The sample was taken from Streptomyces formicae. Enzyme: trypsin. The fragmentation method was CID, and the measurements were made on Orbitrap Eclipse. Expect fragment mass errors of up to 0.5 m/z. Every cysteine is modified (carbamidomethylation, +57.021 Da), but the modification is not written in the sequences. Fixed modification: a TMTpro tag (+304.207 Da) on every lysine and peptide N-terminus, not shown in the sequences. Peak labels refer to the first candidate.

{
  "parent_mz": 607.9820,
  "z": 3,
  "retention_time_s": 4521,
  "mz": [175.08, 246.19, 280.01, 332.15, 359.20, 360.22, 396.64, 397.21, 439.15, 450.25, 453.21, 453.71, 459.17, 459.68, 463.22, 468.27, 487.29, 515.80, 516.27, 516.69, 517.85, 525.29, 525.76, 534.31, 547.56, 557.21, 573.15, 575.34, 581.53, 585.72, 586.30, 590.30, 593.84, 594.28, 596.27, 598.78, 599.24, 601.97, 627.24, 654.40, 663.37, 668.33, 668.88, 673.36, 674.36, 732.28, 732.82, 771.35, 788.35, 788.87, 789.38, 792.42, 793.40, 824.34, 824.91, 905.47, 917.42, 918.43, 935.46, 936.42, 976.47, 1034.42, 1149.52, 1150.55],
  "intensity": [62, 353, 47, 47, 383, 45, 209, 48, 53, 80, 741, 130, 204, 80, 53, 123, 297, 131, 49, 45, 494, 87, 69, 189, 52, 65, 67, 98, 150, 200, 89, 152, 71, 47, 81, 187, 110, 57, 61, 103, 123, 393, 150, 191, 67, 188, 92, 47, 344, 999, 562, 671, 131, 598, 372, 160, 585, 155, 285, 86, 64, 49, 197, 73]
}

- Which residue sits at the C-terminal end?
  R (arginine).

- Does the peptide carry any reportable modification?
  No modification to report.

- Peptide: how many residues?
  13 residues.

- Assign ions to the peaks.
  175.08 -> y1, 246.19 -> y2, 332.15 -> b4++, 359.20 -> y3, 360.22 -> y3 isotope, 450.25 -> y7-H2O++, 453.21 -> b6++, 459.17 -> y7++, 463.22 -> b2, 487.29 -> y4, 515.80 -> y8++, 517.85 -> b7++, 534.31 -> b3, 575.34 -> b8++, 601.97 -> precursor-H2O+++, 663.37 -> b4, 668.33 -> b9++, 673.36 -> y5, 674.36 -> y5 isotope, 732.28 -> b10++, 771.35 -> y6-NH3, 788.35 -> y6, 788.87 -> b11++, 792.42 -> b5, 793.40 -> b5 isotope, 824.34 -> b12++, 905.47 -> b6, 917.42 -> y7, 918.43 -> y7 isotope, 1034.42 -> b7, 1149.52 -> b8, 1150.55 -> b8 isotope

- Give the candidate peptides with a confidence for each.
  SAAEEIEDWQLAR
Match confidence: 0.99

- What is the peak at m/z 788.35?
  The peak at m/z 788.35 comes from y6, that is, the last 6 residues (DWQLAR), charge 1+.

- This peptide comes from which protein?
  RNA polymerase sigma factor (KY5_5342, A0A291QEY1), residues 166 to 178; it is shared, with other genes numbering 1.